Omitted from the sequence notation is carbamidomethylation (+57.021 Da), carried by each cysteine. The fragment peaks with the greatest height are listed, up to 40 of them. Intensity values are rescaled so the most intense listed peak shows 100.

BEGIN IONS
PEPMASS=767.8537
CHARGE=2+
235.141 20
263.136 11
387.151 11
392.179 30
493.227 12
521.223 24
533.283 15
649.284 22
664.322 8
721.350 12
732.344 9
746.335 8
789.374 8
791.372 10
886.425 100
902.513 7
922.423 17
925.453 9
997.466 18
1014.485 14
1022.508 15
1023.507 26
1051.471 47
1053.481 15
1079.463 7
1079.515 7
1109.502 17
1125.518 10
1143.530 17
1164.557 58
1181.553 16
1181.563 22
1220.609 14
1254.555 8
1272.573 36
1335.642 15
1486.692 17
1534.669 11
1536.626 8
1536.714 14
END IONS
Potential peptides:
1. YVEEQPGHLQMGF (99%)
Modified residues: none; Elemental formula: C69H99N17O21S; Calculated mass: 1533.6922 Da; Explained intensity: 58%; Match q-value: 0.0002; Protein match: MICOS complex subunit MIC27 (APOOL, Q6UXV4); Protein's organism: Homo sapiens; Specificity: one end was not made by the enzyme
Fragment annotation:
mz,ion
732.34,y6
789.37,y7
886.43,y8
1014.49,y9
1143.53,y10
1272.57,y11
263.14,b2
392.18,b3
521.22,b4
649.28,b5
746.34,b6
1053.48,b9
1181.56,b10
997.47,y9-NH3
1125.52,y10-H2O
1254.56,y11-H2O
922.42,b8-H2O
235.14,a2
493.23,a4
387.15,int(EEQ)
533.28,int(PGHLQ)
664.32,int(PGHLQM)

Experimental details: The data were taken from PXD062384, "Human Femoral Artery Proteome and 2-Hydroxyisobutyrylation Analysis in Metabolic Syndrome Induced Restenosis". The sample comes from Homo sapiens. The study examines how metabolic syndrome relates to restenosis after stenting in peripheral arterial disease, profiling the proteome and lysine 2-hydroxyisobutyrylation (Khib) in human femoral artery tissue. Whole-proteome and Khib-modified peptide analyses were performed on restenotic vessels from patients with and without metabolic syndrome. Protein digestion was performed with trypsin. The instrument used was timsTOF Pro. Fragment peaks have been charge-reduced to 1+ wherever their charge could be determined.